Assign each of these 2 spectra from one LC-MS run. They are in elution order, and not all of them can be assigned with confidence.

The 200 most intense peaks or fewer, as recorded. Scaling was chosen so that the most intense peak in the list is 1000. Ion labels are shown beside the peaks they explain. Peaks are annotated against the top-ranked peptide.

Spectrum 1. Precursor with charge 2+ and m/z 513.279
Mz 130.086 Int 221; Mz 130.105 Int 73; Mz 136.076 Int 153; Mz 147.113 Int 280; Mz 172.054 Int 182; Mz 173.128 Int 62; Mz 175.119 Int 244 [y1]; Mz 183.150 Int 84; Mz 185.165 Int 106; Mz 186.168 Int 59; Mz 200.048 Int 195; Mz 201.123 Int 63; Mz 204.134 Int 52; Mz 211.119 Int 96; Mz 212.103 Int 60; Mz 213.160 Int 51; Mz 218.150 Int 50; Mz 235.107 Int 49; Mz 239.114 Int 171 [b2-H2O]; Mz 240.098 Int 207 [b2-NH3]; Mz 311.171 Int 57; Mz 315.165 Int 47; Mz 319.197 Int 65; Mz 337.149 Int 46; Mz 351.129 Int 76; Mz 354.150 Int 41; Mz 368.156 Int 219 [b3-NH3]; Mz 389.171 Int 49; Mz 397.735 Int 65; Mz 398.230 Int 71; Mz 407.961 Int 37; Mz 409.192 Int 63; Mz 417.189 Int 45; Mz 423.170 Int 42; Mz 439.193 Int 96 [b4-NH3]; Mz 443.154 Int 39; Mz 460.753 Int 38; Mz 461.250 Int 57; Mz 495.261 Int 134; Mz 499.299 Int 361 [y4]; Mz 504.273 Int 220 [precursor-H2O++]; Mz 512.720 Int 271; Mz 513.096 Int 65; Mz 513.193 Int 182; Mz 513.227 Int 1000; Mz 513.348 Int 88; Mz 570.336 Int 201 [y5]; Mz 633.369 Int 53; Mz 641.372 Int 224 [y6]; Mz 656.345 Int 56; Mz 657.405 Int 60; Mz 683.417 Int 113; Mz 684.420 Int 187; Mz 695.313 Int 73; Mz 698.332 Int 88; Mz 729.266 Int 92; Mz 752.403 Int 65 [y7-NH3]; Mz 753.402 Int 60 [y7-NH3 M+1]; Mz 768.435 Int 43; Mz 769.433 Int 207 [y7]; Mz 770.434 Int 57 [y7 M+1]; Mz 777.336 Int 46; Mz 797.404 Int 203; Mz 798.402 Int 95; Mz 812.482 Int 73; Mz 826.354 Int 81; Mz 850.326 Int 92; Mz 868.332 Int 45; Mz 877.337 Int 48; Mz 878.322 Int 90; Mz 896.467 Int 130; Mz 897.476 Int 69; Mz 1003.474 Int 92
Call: QQQAAPNLR, probability 0.95

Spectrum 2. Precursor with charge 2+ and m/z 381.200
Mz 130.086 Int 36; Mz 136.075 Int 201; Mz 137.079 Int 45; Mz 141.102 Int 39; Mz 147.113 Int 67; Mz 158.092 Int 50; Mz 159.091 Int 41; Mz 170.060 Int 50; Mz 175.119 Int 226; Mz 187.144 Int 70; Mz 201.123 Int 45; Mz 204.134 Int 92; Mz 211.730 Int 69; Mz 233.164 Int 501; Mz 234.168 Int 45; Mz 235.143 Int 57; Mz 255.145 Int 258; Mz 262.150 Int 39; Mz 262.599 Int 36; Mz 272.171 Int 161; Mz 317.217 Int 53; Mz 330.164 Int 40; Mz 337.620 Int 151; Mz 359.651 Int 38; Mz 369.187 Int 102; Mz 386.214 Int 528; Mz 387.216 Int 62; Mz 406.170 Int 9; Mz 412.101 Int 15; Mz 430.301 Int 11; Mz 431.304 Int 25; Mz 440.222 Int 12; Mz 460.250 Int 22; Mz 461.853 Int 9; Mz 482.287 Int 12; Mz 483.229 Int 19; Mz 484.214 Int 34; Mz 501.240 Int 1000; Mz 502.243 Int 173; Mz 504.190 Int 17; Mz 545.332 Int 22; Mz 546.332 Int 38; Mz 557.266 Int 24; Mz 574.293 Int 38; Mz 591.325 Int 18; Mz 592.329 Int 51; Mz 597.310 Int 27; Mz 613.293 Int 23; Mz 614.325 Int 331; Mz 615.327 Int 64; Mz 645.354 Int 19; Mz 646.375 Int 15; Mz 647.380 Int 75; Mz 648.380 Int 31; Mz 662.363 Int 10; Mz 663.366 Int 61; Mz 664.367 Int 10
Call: no confident match
Seems to contain ions of: ITDIIGK, charge 2, m/z 380.23; its peaks: y1 (147.113); y2 (204.134); y3 (317.217); b3 (330.164); y4 (430.301); y5 (545.332); y6 (646.375)

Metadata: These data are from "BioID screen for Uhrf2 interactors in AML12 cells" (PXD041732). Origin (species): Mus musculus. The study asks which proteins interact with the ubiquitin ligase Uhrf2 in hepatocytes, since Uhrf2 regulates liver regeneration. AML12 cells with doxycycline-inducible Uhrf2-BioID were biotin-labelled, some also treated with the proteasome inhibitor MG-132, and biotinylated proteins were pulled down with streptavidin for mass spectrometry. Cells lysed in BioID buffer; biotinylated proteins captured on streptavidin Dynabeads, washed, on-bead trypsin digestion overnight; peptides in 3% acetonitrile/0.1% formic acid analysed by LC-MS/MS on a Q Exactive HF. Sample details: strain: AML12; material: hepatocyte cell line cells; genotype: doxycycline-inducible Uhrf2-BioID; treatment: doxycycline + MG-132; dose: doxycycline 10 ug/ml, MG-132 5 uM; medium: DMEM, 10% FBS, 1% penicillin/streptomycin, 50 uM biotin; extract: streptavidin pull-down of biotinylated proteins. Proteolysis: trypsin. Instrument of acquisition: Q Exactive HF.